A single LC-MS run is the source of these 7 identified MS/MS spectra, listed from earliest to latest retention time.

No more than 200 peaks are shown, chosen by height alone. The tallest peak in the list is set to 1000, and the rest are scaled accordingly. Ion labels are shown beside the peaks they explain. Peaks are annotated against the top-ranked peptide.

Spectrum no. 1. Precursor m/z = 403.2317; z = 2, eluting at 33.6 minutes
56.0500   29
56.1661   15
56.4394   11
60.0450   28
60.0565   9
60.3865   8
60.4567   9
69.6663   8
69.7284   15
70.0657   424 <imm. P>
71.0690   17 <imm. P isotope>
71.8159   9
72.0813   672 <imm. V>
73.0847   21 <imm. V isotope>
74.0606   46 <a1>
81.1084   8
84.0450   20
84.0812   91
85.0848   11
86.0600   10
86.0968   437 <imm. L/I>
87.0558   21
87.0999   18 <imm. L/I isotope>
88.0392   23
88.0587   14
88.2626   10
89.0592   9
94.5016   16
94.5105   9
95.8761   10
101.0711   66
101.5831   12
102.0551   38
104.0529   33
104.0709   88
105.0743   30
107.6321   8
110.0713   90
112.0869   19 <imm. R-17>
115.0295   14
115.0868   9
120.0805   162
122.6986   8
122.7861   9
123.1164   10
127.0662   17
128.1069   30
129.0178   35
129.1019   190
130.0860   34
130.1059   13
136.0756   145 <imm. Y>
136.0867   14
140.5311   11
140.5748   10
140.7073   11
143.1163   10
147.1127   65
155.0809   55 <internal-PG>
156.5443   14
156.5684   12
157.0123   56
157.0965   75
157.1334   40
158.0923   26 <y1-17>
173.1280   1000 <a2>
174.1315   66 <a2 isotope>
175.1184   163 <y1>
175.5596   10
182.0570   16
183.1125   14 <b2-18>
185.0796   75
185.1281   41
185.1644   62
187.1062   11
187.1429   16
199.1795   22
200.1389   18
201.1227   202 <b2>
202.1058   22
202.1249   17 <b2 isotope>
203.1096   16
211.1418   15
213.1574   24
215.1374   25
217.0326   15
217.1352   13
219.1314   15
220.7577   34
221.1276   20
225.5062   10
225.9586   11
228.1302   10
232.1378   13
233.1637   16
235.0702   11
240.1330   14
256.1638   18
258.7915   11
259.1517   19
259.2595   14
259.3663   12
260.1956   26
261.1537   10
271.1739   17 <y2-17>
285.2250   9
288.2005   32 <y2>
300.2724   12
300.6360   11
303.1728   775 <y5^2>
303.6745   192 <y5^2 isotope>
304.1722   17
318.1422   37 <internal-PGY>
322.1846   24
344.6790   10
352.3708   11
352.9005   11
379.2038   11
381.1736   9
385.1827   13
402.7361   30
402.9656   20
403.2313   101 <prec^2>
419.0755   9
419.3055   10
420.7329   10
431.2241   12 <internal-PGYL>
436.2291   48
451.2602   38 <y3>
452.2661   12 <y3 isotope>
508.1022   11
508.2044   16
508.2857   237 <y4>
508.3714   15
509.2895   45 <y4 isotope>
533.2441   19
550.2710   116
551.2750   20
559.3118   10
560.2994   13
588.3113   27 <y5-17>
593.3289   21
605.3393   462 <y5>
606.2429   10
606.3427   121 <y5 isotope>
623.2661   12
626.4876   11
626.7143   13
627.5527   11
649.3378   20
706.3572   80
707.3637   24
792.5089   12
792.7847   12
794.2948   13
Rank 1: TVPGYLR, very strong, 98%
Formula: C37H60N10O10
Bond coverage: 5 of 6
Protein match: Multivesicular body subunit 12A (MVB12A, Q96EY5)

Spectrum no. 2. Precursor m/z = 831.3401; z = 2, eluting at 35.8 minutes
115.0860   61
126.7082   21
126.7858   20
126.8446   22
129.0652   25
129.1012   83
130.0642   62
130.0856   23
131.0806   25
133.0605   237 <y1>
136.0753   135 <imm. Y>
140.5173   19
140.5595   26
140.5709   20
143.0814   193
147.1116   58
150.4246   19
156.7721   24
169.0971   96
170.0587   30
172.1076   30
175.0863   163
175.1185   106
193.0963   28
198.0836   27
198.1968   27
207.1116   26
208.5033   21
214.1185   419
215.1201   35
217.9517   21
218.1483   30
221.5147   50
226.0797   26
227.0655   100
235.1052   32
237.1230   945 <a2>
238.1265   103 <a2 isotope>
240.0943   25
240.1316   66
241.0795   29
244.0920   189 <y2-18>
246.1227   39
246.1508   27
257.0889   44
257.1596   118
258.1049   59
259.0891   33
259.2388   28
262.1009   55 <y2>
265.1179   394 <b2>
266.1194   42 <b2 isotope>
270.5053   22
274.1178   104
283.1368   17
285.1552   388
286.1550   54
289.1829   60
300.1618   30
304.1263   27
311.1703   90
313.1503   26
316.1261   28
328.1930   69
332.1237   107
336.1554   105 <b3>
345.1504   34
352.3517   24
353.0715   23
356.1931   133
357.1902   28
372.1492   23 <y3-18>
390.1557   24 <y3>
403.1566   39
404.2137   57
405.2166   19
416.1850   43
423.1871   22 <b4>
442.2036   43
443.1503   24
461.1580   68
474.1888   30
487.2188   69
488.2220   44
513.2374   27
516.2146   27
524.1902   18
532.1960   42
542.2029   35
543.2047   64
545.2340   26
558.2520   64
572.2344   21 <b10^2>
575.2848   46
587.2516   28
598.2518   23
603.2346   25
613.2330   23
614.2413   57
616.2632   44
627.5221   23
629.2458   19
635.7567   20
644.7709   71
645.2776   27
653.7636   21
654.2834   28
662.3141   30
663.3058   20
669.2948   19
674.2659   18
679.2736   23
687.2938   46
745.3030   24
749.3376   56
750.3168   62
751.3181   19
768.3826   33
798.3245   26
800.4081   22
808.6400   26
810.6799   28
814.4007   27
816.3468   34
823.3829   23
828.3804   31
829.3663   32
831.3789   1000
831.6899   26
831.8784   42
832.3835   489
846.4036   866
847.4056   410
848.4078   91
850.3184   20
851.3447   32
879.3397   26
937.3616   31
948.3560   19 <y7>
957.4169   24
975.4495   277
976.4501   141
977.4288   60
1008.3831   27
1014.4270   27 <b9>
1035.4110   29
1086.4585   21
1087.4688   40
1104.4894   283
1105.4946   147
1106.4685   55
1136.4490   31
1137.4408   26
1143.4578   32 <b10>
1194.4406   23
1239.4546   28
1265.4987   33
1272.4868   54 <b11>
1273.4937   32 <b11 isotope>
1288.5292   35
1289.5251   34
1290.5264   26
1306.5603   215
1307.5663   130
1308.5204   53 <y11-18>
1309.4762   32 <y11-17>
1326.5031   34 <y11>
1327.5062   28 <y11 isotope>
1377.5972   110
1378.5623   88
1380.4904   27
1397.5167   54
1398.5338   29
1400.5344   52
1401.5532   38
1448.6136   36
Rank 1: TYASGYAHYEEQEN, strong, 90%
Formula: C72H96N18O28
Bond coverage: 9 of 13
Protein match: Zinc finger protein 330 (ZNF330, Q9Y3S2)

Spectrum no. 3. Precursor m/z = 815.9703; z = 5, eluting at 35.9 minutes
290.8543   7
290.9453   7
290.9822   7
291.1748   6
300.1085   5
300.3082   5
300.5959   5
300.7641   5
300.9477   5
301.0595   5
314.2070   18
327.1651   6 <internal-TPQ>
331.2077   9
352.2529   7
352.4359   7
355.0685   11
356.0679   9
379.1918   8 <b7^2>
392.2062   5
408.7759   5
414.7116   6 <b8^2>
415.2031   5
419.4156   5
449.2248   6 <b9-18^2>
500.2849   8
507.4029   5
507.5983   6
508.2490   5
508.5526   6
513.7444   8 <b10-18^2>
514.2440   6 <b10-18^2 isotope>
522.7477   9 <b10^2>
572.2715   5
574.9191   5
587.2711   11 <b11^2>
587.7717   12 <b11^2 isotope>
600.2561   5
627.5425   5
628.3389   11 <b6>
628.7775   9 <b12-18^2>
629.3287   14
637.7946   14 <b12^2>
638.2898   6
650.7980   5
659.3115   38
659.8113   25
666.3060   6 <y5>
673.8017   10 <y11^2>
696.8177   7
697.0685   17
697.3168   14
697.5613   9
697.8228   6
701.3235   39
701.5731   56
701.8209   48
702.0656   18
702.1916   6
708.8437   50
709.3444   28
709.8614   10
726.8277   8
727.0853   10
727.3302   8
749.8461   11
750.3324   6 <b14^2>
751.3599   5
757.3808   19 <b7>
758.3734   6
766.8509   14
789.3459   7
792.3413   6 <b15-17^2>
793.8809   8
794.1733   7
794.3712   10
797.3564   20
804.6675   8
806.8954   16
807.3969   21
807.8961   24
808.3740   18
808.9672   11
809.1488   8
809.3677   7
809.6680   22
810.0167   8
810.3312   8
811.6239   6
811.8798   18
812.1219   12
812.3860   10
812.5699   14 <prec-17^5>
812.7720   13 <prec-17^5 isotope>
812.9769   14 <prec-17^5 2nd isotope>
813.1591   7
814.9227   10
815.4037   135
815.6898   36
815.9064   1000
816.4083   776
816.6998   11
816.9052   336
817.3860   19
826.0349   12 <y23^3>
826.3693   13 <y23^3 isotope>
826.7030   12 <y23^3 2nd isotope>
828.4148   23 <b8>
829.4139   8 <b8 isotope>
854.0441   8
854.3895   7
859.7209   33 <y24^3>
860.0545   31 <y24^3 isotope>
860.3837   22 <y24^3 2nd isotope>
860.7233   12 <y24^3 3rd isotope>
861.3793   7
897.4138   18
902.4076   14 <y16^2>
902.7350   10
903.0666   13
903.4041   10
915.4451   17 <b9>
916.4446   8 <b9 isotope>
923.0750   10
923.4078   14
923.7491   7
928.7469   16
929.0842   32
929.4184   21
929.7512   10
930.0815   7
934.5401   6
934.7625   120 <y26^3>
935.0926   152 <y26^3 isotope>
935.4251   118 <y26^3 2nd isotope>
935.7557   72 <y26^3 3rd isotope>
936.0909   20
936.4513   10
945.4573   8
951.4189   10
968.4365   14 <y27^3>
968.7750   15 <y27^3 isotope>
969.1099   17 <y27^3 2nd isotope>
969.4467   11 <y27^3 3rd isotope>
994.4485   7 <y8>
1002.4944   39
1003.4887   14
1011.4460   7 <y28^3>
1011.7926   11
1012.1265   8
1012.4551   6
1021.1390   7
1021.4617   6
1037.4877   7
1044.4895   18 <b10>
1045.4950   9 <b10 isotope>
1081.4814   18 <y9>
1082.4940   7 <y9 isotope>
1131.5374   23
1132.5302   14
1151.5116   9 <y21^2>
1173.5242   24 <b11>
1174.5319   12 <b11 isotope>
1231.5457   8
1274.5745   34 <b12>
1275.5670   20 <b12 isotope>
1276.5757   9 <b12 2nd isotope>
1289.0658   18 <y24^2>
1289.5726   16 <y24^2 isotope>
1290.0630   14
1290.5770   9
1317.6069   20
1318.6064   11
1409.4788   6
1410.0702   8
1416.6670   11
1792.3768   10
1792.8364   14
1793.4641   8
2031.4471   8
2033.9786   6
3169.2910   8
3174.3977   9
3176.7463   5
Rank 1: TDRVGVEASEETPQTSSSSARPGTPSDHQSQEASQFER, strong, 90%
Formula: C164H259N53O69
Bond coverage: 15 of 37
Protein match: GRB10-interacting GYF protein 2 (GIGYF2, Q6Y7W6)

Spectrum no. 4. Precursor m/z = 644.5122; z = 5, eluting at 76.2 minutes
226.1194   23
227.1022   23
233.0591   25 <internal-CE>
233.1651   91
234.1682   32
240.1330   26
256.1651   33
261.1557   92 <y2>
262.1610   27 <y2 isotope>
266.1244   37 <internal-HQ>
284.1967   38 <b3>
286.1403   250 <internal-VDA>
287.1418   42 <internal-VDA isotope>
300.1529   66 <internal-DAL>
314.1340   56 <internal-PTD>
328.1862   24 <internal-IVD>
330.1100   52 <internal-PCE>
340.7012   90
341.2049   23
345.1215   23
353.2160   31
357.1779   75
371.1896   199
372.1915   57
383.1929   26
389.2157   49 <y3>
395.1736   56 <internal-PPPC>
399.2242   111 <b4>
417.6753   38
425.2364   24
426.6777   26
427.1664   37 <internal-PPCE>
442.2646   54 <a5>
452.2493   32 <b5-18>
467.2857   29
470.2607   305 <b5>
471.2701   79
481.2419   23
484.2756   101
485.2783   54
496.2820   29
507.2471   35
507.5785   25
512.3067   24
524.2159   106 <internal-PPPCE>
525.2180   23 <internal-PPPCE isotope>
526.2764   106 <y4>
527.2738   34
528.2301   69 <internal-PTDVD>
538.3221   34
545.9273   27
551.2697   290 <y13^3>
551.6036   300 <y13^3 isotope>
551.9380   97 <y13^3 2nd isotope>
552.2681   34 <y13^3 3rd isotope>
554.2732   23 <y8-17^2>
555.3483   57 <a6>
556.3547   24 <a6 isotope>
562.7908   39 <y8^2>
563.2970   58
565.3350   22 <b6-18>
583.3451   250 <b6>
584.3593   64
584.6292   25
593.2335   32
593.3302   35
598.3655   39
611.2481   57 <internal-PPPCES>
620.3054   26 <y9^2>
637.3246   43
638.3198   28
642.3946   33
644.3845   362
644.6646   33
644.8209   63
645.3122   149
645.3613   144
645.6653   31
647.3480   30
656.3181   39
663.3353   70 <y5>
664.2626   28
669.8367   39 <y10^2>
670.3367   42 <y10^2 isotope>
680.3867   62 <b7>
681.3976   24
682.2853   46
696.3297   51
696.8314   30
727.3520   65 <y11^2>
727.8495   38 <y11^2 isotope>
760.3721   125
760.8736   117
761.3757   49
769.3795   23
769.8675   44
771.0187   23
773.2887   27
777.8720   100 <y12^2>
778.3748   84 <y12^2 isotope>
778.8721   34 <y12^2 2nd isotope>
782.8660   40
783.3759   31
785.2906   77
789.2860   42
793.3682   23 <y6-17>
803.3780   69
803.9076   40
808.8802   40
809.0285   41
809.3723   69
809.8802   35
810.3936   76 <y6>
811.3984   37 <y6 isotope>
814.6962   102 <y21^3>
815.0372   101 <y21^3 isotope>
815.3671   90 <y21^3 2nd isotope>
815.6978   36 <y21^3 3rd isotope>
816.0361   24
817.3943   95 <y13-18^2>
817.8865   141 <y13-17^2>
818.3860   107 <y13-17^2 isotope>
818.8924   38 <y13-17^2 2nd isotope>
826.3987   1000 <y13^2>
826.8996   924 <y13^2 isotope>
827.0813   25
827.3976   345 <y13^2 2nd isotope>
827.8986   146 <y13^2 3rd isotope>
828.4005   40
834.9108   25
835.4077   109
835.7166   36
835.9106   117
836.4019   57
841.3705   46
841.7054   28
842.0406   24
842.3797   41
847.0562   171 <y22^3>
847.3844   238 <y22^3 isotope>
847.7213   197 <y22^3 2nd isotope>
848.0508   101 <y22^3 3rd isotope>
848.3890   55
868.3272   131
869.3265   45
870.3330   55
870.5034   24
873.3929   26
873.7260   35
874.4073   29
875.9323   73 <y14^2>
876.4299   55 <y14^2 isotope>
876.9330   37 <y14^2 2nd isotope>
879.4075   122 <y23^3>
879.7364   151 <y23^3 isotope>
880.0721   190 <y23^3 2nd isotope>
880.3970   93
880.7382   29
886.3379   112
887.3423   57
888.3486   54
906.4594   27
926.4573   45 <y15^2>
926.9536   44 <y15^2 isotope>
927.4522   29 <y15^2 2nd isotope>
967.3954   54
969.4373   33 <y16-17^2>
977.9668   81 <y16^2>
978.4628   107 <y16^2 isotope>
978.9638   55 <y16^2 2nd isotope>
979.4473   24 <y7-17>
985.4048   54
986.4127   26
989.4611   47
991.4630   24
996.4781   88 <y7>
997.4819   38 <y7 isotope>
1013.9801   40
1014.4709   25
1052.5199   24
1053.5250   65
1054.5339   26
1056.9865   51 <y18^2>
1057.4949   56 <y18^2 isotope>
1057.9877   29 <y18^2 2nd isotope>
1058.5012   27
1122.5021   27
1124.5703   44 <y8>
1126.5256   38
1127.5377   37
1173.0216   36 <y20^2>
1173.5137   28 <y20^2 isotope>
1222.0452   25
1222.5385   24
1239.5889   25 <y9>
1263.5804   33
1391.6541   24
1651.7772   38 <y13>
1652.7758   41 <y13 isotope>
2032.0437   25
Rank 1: AIVDALPPPCESACTVPTDVDKWFHHQKN, very strong, 99%
Formula: C143H216N38O43S2
Bond coverage: 23 of 28
Protein match: Inorganic pyrophosphatase (PPA1, Q15181)

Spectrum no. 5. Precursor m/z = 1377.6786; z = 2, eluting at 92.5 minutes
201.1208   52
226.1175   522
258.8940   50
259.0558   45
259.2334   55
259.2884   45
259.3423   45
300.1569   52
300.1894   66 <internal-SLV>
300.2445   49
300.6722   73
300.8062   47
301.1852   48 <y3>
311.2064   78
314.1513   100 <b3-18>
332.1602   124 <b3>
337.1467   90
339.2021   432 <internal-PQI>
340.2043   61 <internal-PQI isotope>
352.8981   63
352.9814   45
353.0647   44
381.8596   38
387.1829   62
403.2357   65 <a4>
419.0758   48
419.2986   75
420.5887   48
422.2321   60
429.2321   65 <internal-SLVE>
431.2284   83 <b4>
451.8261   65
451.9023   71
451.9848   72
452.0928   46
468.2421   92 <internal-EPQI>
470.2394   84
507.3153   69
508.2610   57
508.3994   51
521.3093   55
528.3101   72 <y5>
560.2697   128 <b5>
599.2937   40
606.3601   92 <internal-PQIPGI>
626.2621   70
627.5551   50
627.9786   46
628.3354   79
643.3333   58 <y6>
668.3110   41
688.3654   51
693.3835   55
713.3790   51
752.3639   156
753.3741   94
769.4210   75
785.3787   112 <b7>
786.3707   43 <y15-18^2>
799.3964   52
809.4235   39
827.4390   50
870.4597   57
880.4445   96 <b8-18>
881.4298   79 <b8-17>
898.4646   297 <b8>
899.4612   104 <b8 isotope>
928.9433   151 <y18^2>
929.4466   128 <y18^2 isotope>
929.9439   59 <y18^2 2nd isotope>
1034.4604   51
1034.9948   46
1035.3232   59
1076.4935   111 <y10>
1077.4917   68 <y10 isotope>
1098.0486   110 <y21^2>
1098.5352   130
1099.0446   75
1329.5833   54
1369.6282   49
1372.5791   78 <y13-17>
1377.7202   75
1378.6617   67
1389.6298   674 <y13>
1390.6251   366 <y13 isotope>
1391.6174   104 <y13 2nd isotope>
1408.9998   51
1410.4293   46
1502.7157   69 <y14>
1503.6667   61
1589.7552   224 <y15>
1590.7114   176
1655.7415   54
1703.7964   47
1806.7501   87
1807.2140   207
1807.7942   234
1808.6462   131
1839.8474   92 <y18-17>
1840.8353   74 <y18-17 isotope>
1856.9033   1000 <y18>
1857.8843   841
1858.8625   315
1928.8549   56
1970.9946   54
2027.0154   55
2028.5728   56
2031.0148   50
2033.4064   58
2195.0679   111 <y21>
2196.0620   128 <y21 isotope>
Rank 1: MSLVEPQIPGISIPTDTSNMDLNGPK, strong, 90%
Formula: C118H196N30O41S2
Bond coverage: 12 of 25
Protein match: Exosome complex exonuclease RRP44 (DIS3, Q9Y2L1)

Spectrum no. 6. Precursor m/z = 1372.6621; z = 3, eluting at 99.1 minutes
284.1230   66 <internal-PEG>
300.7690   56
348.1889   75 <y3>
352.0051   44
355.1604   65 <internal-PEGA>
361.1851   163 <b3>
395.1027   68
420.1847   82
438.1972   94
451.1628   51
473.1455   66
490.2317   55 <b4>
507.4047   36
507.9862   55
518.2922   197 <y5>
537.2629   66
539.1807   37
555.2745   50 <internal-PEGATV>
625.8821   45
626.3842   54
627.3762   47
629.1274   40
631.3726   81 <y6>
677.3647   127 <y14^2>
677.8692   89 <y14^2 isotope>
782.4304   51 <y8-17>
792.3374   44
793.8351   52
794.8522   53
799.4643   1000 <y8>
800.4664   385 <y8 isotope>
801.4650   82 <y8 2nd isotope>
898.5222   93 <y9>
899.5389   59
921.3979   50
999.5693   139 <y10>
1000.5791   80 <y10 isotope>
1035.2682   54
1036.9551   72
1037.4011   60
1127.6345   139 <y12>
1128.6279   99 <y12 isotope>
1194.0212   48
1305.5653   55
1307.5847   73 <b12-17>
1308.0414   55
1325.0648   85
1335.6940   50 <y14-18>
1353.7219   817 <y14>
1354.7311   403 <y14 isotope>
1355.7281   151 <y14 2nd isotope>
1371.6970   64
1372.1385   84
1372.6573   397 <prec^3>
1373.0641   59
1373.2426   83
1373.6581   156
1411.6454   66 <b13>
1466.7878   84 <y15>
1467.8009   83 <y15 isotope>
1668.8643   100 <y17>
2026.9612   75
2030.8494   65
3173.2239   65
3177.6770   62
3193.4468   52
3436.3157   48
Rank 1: NFVENFCAITGQSLNHVLCNQDSDLPEGATVPALGLSNK, strong, 90%
Formula: C177H279N49O60S2
Bond coverage: 13 of 38
Protein match: Elongator complex protein 2 (ELP2, Q6IA86)

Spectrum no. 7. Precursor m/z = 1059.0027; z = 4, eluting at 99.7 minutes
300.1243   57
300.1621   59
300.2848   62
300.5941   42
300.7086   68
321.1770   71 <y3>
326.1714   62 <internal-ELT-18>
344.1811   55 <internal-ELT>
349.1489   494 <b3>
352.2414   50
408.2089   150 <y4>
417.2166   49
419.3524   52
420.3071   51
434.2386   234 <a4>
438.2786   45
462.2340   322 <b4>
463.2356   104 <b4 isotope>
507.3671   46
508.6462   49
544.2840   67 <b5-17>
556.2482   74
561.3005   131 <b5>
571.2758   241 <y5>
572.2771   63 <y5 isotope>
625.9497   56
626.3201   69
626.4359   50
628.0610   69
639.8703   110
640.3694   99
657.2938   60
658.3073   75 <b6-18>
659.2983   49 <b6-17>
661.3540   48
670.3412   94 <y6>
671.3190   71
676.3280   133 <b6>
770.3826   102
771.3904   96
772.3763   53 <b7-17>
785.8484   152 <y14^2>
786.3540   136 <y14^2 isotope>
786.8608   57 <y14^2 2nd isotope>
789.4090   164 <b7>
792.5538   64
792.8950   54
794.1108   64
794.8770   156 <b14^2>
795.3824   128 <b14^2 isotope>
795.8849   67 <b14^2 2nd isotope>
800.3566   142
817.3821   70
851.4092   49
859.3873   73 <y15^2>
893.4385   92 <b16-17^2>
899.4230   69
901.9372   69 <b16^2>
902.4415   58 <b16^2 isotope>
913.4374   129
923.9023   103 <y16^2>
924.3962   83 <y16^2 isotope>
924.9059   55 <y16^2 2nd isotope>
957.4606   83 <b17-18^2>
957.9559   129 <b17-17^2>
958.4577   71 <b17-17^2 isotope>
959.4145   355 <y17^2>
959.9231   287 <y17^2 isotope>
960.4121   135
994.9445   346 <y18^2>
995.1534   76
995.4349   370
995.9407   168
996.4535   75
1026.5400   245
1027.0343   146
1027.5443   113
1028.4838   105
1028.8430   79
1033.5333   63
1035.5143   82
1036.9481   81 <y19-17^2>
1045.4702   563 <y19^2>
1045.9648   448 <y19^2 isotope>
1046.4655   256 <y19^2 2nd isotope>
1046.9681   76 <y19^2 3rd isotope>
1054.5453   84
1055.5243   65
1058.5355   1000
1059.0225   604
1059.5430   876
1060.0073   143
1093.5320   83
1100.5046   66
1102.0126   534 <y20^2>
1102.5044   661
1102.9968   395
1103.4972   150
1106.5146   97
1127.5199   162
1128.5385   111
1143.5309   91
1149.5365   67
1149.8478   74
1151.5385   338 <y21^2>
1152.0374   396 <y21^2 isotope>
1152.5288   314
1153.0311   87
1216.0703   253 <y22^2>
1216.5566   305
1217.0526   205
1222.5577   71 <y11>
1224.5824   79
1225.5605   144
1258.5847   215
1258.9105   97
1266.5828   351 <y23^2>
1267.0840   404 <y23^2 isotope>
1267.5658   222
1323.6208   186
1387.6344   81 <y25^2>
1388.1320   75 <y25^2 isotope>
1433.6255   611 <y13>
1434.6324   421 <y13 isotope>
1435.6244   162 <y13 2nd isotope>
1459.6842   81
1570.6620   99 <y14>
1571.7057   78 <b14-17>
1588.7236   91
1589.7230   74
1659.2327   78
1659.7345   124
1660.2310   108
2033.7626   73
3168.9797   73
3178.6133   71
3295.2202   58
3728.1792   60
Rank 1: SFNIVDIKPANMEELTEVITAAEFHPNSCNTFVYSSSK, strong, 90%
Formula: C187H286N46O62S2
Bond coverage: 23 of 37
Protein match: Serine/threonine-protein phosphatase 2A 55 kDa regulatory subunit B alpha isoform (PPP2R2A, P63151)

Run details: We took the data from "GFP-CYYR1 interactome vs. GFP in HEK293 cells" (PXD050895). The biological source of the sample is Homo sapiens. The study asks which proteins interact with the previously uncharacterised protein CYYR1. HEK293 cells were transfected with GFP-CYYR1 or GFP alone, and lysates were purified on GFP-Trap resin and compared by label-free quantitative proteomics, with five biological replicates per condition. The sample: strain: HEK293; material: cell lysate; extract: GFP-Trap affinity pull-down. Digestion protease: trypsin. MS instrument: Q Exactive HF-X | fragmentation: HCD.